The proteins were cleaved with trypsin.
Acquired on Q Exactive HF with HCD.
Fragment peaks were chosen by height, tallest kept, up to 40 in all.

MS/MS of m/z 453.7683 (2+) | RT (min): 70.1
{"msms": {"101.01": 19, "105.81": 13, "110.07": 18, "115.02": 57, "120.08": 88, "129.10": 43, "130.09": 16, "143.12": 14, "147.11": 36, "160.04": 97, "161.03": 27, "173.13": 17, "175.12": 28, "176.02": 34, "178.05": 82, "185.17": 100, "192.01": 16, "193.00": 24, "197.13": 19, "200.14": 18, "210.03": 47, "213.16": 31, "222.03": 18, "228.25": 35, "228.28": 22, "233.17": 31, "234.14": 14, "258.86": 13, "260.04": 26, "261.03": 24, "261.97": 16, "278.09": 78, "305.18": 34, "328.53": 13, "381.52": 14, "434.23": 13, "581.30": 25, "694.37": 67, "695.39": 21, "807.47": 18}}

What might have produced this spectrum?
VLLFEASK
Confidence: 99%

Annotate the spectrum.
185.17 -> a2 | 120.08 -> imm(F) | 694.37 -> y6 | 129.10 -> y1-H2O | 147.11 -> y1 | 305.18 -> y3 | 213.16 -> b2 | 581.30 -> y5 | 807.47 -> y7 | 130.09 -> y1-NH3 | 234.14 -> y2 | 434.23 -> y4